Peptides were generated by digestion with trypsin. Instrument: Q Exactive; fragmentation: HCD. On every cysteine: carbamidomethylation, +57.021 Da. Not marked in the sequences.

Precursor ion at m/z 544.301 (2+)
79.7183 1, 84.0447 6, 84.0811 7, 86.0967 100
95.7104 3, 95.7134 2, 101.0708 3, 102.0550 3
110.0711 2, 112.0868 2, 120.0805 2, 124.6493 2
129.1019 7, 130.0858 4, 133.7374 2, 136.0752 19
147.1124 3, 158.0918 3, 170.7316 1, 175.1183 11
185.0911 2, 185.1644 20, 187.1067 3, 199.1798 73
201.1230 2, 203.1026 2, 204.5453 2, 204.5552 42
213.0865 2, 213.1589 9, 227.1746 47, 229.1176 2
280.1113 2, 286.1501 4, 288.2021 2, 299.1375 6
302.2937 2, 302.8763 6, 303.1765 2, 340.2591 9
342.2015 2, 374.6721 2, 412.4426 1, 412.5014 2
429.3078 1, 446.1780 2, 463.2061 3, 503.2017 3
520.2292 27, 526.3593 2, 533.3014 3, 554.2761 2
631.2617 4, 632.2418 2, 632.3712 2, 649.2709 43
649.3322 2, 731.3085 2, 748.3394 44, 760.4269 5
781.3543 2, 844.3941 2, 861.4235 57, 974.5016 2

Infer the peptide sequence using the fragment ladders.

Precursor m/z 544.301 at 2+ works out to 1086.587 Da neutral mass.

Start at 19.018 (water plus a proton) and follow the y series from the C-terminus:
y1 175.1183: +156.1005 = R
y2 303.1765: +128.0582 = Q
y3 463.2061: +160.0296 = C(+57.02)
y4 520.2292: +57.0231 = G
y5 649.2709: +129.0417 = E
y6 748.3394: +99.0685 = V
y7 861.4235: +113.0841 = L/I
y8 974.5016: +113.0781 = L/I
Last y -> MH+ (whole peptide): 113.09 = L/I

The b series goes from the N-terminus, and its starting value is a proton (1.007):
b2 227.1746: +226.1673 = perhaps L/I + L/I
b3 340.2591: +113.0845 = L/I

Matched peptide: LIIVEGCQR. Calculated mass: 1086.586 Da. The steps do not tell L from I, so the letters chosen there are not shown by the ladders.

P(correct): 99%
Assigned peaks:
- 84.04: immonium E-H2O
- 86.10: immonium L/I
- 101.07: immonium Q
- 102.06: immonium E
- 112.09: immonium R-NH3
- 158.09: y1-NH3
- 175.12: y1
- 185.16: int(IV-CO)
- 199.18: a2
- 201.12: int(VE-CO)
- 213.16: int(IV)
- 227.17: b2
- 229.12: int(VE)
- 286.15: y2-NH3
- 303.18: y2
- 340.26: b3
- 342.20: int(IVE)
- 374.67: y6++
- 446.18: y3-NH3
- 463.21: y3
- 503.20: y4-NH3
- 520.23: y4
- 631.26: y5-H2O
- 632.24: y5-NH3
- 649.27: y5
- 731.31: y6-NH3
- 748.34: y6
- 844.39: y7-NH3
- 861.42: y7
- 974.50: y8